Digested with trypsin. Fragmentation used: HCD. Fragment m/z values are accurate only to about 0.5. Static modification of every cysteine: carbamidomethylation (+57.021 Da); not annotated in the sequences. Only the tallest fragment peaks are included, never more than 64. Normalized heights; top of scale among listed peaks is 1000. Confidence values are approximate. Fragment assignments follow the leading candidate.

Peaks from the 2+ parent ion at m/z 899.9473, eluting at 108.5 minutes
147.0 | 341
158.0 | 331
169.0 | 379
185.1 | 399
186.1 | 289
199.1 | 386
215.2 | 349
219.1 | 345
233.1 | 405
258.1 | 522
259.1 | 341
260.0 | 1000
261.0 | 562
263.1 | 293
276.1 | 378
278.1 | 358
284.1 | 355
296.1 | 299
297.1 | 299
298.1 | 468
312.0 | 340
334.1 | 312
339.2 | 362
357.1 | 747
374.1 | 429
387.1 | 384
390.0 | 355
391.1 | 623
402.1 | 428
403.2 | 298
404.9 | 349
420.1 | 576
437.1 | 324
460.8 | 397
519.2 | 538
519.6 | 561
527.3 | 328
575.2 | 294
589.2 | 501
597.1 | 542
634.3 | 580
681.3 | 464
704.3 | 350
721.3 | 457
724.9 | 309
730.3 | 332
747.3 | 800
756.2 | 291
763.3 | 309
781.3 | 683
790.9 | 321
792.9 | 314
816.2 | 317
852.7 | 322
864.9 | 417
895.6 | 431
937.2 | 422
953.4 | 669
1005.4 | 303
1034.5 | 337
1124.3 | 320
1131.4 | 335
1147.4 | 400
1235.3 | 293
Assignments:
y1+ 147.0
b2-H2O+ 260.0
y2+ 276.1
b2+ 278.1
b3+ 391.1
y4+ 420.1
y5+ 519.2
y6+ or b5+ 634.3
b6+ 747.3
y7+ 781.3
y9+ 953.4
Assignment: [+43.0058]-SFLENLVTAFDVGSEK [0.75]
Neutral mass: 1797.880 Da